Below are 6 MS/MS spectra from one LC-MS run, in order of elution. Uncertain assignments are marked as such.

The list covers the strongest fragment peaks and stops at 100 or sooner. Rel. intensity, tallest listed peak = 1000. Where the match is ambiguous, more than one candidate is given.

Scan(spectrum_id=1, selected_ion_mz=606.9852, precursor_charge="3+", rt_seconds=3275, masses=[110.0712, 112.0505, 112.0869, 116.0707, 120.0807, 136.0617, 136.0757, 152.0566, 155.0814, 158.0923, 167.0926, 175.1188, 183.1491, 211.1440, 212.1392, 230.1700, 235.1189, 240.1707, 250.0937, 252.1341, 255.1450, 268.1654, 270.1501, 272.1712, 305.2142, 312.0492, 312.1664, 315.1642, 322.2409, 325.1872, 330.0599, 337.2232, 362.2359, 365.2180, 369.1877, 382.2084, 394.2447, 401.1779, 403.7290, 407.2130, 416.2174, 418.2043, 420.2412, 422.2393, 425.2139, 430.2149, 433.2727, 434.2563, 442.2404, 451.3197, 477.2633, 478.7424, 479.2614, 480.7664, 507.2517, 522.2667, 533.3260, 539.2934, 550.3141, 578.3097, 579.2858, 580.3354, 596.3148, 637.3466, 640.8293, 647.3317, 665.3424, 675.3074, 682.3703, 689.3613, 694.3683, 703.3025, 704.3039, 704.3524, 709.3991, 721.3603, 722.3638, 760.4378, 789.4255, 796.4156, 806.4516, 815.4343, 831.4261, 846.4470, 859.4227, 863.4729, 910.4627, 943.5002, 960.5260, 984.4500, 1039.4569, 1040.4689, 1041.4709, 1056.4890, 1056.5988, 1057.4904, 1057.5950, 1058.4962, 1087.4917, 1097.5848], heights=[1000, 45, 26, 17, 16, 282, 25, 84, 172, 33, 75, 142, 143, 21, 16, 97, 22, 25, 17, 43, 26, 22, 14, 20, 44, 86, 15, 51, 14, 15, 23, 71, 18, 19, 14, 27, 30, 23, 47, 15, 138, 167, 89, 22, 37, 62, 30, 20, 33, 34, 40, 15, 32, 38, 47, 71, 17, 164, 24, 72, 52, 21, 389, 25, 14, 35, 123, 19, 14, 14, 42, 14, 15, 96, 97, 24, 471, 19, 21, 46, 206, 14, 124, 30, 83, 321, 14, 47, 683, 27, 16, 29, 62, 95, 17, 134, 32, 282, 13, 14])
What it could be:
#1 [TMTpro]-DGTSGHPGPIGPP[Oxidation]GPR: 75%
Fragment assignments: 175.1188 [y1+], 272.1712 [y2+], 442.2404 [y4+], 539.2934 [y5+], 270.1501 [y5++], 596.3148 [y6+], 709.3991 [y7+], 806.4516 [y8+], 403.7290 [y8++], 863.4729 [y9+], 960.5260 [y10+], 480.7664 [y10++], 1097.5848 [y11+], 420.2412 [b1+], 477.2633 [b2+], 578.3097 [b3+], 665.3424 [b4+], 722.3638 [b5+], 859.4227 [b6+], 430.2149 [b6++], 478.7424 [b7++], 507.2517 [b8++], 640.8293 [b11++], 689.3613 [b12++], 158.0923 [y1-NH3+], 255.1450 [y2-NH3+], 312.1664 [y3-NH3+], 425.2139 [y4-NH3+], 522.2667 [y5-NH3+], 579.2858 [y6-NH3+], 789.4255 [y8-NH3+], 846.4470 [y9-NH3+], 943.5002 [y10-NH3+], 647.3317 [b4-H2O+], 704.3524 [b5-H2O+], 550.3141 [a3+], 637.3466 [a4+], 694.3683 [a5+], 831.4261 [a6+], 155.0814 [int(PG)], 183.1491 [int(PI-CO)], 211.1440 [int(PI)], 235.1189 [int(HP)], 252.1341 [int(PGP)], 268.1654 [int(GPI)], 325.1872 [int(GPIG)], 365.2180 [int(PGPI)], 422.2393 [int(PGPIG)], 110.0712 [imm. H], 112.0869 [imm. R-NH3], 305.2142 [tag ion]

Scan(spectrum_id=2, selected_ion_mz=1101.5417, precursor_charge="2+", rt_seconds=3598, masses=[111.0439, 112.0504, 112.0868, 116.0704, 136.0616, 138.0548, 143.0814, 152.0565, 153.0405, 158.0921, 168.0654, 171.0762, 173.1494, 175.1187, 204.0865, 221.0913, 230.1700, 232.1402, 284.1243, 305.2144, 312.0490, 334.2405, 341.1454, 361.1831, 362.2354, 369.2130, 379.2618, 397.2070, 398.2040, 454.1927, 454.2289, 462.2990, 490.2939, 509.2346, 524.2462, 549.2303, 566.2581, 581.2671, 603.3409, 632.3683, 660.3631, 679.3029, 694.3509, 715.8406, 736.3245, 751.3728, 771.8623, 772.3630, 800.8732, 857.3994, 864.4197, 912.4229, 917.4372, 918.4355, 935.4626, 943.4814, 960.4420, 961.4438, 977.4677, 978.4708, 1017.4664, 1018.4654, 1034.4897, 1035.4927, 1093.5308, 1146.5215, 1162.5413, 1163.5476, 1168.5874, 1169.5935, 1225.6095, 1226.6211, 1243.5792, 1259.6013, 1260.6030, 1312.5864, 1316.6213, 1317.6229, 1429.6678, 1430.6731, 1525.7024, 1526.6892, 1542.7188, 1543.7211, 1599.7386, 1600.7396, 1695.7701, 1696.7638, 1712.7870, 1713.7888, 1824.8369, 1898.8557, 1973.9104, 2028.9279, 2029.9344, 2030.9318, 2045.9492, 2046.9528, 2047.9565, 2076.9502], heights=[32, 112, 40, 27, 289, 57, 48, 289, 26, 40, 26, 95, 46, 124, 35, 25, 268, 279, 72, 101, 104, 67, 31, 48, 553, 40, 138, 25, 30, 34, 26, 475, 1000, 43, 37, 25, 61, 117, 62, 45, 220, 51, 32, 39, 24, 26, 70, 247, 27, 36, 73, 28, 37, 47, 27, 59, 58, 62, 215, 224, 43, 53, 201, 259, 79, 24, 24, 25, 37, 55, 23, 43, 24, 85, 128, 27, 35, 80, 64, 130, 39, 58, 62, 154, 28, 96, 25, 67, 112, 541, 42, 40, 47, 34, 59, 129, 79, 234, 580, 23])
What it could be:
#1 [TMTpro]-GQP[Oxidation]GP[Oxidation]P[Oxidation]GPQGP[Oxidation]P[Oxidation]GIGYEGR: 90%
Error: +0.7 ppm; Backbone bonds with an ion: 18 of 18; Species: Homo sapiens
Fragment assignments: 175.1187 [y1+], 232.1402 [y2+], 361.1831 [y3+], 524.2462 [y4+], 581.2671 [y5+], 694.3509 [y6+], 751.3728 [y7+], 864.4197 [y8+], 977.4677 [y9+], 1034.4897 [y10+], 1162.5413 [y11+], 1259.6013 [y12+], 1316.6213 [y13+], 1429.6678 [y14+], 1542.7188 [y15+], 771.8623 [y15++], 1599.7386 [y16+], 1712.7870 [y17+], 362.2354 [b1+], 490.2939 [b2+], 603.3409 [b3+], 660.3631 [b4+], 943.4814 [b7+], 1168.5874 [b9+], 1225.6095 [b10+], 158.0921 [y1-NH3+], 960.4420 [y9-NH3+], 1017.4664 [y10-NH3+], 509.2346 [y10-NH3++], 1525.7024 [y15-NH3+], 1695.7701 [y17-NH3+], 334.2405 [a1+], 462.2990 [a2+], 632.3683 [a4+], 143.0814 [int(P[Oxidation]G-CO)], 171.0762 [int(P[Oxidation]G)], 221.0913 [int(GY)], 284.1243 [int(P[Oxidation]GP[Oxidation])], 341.1454 [int(GP[Oxidation]P[Oxidation]G)], 397.2070 [int(P[Oxidation]P[Oxidation]GI)], 454.1927 [int(P[Oxidation]GP[Oxidation]P[Oxidation]G)], 454.2289 [int(P[Oxidation]P[Oxidation]GIG)], 566.2581 [int(P[Oxidation]P[Oxidation]GPQG)], 112.0868 [imm. R-NH3], 305.2144 [tag ion], 961.4438 [y9-NH3+ iso1], 978.4708 [y9+ iso1], 1018.4654 [y10-NH3+ iso1], 1035.4927 [y10+ iso1], 1163.5476 [y11+ iso1], 1260.6030 [y12+ iso1]

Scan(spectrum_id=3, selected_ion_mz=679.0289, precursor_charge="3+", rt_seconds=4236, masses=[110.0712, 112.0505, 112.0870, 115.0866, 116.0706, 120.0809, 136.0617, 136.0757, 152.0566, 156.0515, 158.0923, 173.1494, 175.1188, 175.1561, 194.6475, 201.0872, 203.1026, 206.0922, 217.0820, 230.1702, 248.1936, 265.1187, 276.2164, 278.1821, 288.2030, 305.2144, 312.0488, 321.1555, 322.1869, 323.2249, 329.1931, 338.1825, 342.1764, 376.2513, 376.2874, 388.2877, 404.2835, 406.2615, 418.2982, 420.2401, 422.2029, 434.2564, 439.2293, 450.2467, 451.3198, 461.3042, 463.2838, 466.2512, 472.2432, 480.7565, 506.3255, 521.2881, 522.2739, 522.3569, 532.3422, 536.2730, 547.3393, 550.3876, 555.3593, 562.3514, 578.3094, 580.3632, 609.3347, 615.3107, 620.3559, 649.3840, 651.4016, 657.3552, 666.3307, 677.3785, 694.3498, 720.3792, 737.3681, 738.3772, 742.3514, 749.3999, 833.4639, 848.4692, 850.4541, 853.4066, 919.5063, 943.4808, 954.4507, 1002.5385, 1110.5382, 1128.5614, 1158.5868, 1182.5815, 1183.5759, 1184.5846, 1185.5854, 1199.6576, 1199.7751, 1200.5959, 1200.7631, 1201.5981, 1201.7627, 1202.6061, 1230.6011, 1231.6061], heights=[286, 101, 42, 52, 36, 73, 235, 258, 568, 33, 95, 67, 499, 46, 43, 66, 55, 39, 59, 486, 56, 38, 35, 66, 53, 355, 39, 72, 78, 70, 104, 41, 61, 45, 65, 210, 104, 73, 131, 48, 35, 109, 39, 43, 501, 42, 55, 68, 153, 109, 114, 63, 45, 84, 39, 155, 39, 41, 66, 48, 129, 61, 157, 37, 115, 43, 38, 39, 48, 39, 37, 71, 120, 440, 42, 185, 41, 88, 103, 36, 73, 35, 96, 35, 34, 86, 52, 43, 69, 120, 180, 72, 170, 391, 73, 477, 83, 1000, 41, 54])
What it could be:
#1 [TMTpro]-LHSEGDQLLAAEHPGR via the M+1 peak: 99%
Backbone bonds with an ion: 10 of 15; Species: Homo sapiens
Fragment assignments: 175.1188 [y1+], 329.1931 [y3+], 466.2512 [y4+], 666.3307 [y6+], 737.3681 [y7+], 850.4541 [y8+], 418.2982 [b1+], 555.3593 [b2+], 278.1821 [b2++], 943.4808 [b6+], 472.2432 [b6++], 536.2730 [b7++], 158.0923 [y1-NH3+], 110.0712 [imm. H], 112.0870 [imm. R-NH3], 305.2144 [tag ion], 738.3772 [y7+ iso1]

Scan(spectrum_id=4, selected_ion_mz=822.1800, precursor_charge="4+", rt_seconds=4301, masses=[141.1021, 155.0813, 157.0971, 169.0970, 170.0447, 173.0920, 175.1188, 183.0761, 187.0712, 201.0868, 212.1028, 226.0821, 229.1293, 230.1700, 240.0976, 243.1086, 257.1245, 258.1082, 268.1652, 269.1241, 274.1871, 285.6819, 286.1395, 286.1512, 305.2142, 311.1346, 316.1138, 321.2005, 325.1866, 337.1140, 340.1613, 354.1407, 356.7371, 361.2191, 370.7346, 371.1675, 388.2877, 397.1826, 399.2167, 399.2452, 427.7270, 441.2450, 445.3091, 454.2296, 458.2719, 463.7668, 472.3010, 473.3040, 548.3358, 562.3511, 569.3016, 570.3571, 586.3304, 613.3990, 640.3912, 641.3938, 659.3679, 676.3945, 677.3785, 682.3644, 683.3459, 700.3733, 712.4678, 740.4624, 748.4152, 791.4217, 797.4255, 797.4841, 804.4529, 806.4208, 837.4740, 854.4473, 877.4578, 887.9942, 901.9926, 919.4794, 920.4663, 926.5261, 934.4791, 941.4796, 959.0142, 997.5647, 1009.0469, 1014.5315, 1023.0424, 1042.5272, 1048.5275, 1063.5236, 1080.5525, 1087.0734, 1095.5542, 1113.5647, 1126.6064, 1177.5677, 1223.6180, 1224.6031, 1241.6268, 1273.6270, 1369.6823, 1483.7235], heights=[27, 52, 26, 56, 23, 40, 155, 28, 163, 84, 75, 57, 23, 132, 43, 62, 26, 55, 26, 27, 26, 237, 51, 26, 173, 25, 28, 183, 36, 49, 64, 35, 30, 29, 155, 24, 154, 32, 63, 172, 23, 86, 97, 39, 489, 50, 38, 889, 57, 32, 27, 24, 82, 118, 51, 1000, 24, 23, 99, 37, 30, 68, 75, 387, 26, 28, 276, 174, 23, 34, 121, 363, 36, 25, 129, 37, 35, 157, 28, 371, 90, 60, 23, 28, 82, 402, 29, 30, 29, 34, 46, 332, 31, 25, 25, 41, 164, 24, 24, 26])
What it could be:
#1 [TMTpro]-PAPAVGEAEDK[TMTpro]ENQQATSGPNQPSVR: 99%
Error: +0.8 ppm; Backbone bonds with an ion: 24 of 25; Species: Homo sapiens
Fragment assignments: 175.1188 [y1+], 274.1871 [y2+], 361.2191 [y3+], 458.2719 [y4+], 586.3304 [y5+], 700.3733 [y6+], 797.4255 [y7+], 399.2167 [y7++], 854.4473 [y8+], 427.7270 [y8++], 941.4796 [y9+], 1042.5272 [y10+], 1113.5647 [y11+], 1369.6823 [y13+], 1483.7235 [y14+], 682.3644 [y16+++], 1080.5525 [y17++], 1273.6270 [y21++], 473.3040 [b2+], 570.3571 [b3+], 641.3938 [b4+], 740.4624 [b5+], 797.4841 [b6+], 926.5261 [b7+], 997.5647 [b8+], 1126.6064 [b9+], 1241.6268 [b10+], 837.4740 [b11++], 901.9926 [b12++], 959.0142 [b13++], 1023.0424 [b14++], 1087.0734 [b15++], 441.2450 [y4-NH3+], 569.3016 [y5-NH3+], 683.3459 [y6-NH3+], 1095.5542 [y11-H2O+], 1224.6031 [y12-NH3+], 1223.6180 [b10-H2O+], 1014.5315 [b14-NH3++], 445.3091 [a2+], 613.3990 [a4+], 712.4678 [a5+], 141.1021 [int(AP-CO)], 155.0813 [int(GP)], 157.0971 [int(VG)], 169.0970 [int(AP)], 173.0920 [int(AT)], 183.0761 [int(EA-H2O)], 187.0712 [int(GE)], 201.0868 [int(EA)], 212.1028 [int(PN)], 229.1293 [int(QQ-CO)], 240.0976 [int(GEA-H2O)], 243.1086 [int(NQ)], 257.1245 [int(QQ)], 258.1082 [int(GEA)], 268.1652 [int(PAV)], 269.1241 [int(GPN)], 286.1395 [int(VGE)], 316.1138 [int(AED)], 325.1866 [int(PAVG)], 340.1613 [int(PNQ)], 371.1675 [int(NQQ)], 397.1826 [int(GPNQ)], 454.2296 [int(PAVGE)], 548.3358 [int(DK[TMTpro])], 562.3511 [int(K[TMTpro]E)], 659.3679 [int(EDK[TMTpro]-H2O)], 676.3945 [int(K[TMTpro]EN)], 677.3785 [int(EDK[TMTpro])], 748.4152 [int(AEDK[TMTpro])], 791.4217 [int(DK[TMTpro]EN)], 804.4529 [int(K[TMTpro]ENQ)], 806.4208 [int(EDK[TMTpro]E)], 305.2142 [tag ion]

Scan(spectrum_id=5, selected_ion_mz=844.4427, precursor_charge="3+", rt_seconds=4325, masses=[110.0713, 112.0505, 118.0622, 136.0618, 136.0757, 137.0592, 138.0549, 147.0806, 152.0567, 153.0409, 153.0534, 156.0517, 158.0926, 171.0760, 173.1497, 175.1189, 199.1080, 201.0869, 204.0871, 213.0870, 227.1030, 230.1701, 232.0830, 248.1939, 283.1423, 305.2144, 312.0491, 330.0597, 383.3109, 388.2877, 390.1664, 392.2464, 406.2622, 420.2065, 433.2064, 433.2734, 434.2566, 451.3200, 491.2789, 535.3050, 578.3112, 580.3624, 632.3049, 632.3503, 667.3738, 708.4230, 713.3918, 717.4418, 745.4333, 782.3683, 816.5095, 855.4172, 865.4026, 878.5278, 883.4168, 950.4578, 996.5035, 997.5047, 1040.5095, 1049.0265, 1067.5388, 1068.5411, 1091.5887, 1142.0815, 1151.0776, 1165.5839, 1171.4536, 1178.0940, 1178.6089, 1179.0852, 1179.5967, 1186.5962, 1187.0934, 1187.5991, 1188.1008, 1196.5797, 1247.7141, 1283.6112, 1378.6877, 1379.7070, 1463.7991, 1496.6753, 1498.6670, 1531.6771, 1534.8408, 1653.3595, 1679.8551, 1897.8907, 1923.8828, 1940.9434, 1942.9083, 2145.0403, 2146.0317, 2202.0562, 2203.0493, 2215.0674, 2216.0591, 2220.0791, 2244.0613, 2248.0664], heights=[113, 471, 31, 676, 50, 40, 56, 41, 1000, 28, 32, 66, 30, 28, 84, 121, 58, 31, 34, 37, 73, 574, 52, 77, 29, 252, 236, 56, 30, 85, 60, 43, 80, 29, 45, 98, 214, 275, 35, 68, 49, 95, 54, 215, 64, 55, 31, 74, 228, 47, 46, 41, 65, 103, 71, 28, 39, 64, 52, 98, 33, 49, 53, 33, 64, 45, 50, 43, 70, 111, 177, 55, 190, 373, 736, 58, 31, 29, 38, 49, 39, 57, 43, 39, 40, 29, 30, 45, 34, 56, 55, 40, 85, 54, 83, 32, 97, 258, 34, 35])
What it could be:
#1 [TMTpro]-ETC[Carbamidomethyl]STLAESPRN[Deamidated]GLQEK[TMTpro] via the M+2 peak: 90%
Backbone bonds with an ion: 12 of 16; Species: Homo sapiens
Fragment assignments: 451.3200 [y1+], 580.3624 [y2+], 708.4230 [y3+], 878.5278 [y5+], 667.3738 [y9++], 434.2566 [b1+], 535.3050 [b2+], 782.3683 [b4+], 883.4168 [b5+], 996.5035 [b6+], 1067.5388 [b7+], 1196.5797 [b8+], 1283.6112 [b9+], 865.4026 [b5-H2O+], 406.2622 [a1+], 855.4172 [a5+], 305.2144 [tag ion], 997.5047 [b6+ iso1], 1068.5411 [b7+ iso1]

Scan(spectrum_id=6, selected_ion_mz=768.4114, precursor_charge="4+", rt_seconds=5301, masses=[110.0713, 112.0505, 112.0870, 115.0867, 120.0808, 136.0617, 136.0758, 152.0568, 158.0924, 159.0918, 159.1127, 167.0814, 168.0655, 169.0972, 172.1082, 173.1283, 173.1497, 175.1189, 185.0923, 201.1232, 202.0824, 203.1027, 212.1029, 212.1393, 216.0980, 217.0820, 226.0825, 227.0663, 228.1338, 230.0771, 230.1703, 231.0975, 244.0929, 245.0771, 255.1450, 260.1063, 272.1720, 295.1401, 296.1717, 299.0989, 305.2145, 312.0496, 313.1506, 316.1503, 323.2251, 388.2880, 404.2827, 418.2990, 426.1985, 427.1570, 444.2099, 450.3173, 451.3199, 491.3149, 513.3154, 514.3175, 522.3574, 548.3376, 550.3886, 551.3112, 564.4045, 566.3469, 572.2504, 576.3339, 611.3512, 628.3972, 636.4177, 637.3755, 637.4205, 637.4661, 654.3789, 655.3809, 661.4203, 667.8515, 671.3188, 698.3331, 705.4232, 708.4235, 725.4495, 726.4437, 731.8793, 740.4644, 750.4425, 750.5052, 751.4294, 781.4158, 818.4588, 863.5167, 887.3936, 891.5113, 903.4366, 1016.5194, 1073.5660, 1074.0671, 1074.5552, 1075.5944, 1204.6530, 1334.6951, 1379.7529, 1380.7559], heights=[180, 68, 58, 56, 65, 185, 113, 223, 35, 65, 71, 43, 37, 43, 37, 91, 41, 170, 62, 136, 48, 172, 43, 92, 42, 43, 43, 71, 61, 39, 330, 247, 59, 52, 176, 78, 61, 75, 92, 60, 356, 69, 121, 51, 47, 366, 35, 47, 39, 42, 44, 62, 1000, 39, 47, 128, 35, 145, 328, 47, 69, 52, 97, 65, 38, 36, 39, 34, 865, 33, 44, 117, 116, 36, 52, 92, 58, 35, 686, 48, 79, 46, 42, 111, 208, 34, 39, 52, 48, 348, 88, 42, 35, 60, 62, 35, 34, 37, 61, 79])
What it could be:
#1 TEIDK[TMTpro]PSQMQVTDVQDNSISVK[TMTpro]: 90%
Error: +0.5 ppm; Backbone bonds with an ion: 10 of 21; Species: Homo sapiens
Fragment assignments: 451.3199 [y1+], 550.3886 [y2+], 637.4205 [y3+], 750.5052 [y4+], 231.0975 [b2+], 891.5113 [b5+], 1075.5944 [b7+], 1334.6951 [b9+], 667.8515 [b9++], 731.8793 [b10++], 781.4158 [b11++], 203.1027 [a2+], 863.5167 [a5+], 295.1401 [int(PSQ-H2O)], 313.1506 [int(PSQ)], 316.1503 [int(VTD)], 444.2099 [int(QVTD)], 572.2504 [int(PSQMQ)], 661.4203 [int(IDK[TMTpro])], 671.3188 [int(PSQMQV)], 305.2145 [tag ion]

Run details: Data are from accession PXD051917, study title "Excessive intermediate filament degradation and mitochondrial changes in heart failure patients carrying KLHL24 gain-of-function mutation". This one is from Homo sapiens. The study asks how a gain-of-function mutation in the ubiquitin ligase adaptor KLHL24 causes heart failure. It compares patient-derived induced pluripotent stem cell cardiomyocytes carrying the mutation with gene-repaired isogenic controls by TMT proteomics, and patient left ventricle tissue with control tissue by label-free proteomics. Digestion was done with trypsin. Instrument: Orbitrap Exploris 480; fragmentation: HCD.